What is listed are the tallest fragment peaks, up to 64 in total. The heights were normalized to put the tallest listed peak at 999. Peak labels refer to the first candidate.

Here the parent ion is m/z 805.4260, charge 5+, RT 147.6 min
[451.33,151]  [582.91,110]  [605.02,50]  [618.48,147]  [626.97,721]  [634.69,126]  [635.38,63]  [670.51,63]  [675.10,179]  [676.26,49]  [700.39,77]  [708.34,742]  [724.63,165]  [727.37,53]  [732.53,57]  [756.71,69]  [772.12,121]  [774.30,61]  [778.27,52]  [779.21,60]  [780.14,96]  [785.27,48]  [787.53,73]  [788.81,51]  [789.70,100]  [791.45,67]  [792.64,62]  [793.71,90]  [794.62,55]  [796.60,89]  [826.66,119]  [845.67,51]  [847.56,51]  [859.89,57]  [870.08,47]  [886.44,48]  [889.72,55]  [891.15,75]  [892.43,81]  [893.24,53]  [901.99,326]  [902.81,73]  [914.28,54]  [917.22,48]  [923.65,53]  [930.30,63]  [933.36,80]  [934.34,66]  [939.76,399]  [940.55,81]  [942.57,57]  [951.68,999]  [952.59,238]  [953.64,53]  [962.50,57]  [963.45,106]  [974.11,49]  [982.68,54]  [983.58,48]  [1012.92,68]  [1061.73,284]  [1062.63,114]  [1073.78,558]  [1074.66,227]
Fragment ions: 582.91 [y7^2], 675.10 [y9^2 +IA], 724.63 [y10^2 +V], 826.66 [y12^2 +GF], 939.76 [y14^2 +PE], 1061.73 [y16^2 +PF], 708.34 [y16^3], 635.38 [b3 +(tmtpro)-TTQ], 901.99 [b13^2], 951.68 [b14^2 +V], 1073.78 [b16^2 +PF], 618.48 [y8^2 or b3-NH3]
Leading candidate: (tmtpro)-TTQLIEMLHADMNVPFPEGFVIANDVDNK(tmtpro)R (fairly high)
PTMs: a TMTpro tag on the N-terminus and a TMTpro tag on K29 | Theoretical neutral mass: 4022.0891 Da | Precursor mass error: +1.1 ppm | Matched intensity: 47% | Protein: RNA cytosine C(5)-methyltransferase NSUN2 (NSUN2, Q08J23) | Location: 191-220 | Organism: Homo sapiens | Measured neutral mass: 4022.094 Da | Order not fixed by the main ion series: T1-Q3, L4-N13, P15-F16, P17-E18, G19-F20, I22-A23, N24-R30

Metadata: Taxonomy: Homo sapiens. Trypsin digestion with RapiGest, TMTpro 16plex labelling, C18 SPE, Accucore150 column 180 min gradient, Orbitrap Fusion Lumos, MS3 TMT with real-time search. Sample conditions: strain: HEK293T; material: cultured cells; extract: AHA-labelled newly synthesized proteins, streptavidin enrichment. The proteins were cleaved with trypsin. MS instrument: Orbitrap Fusion Lumos | fragmentation: CID. Fragment m/z values are accurate only to about 0.5.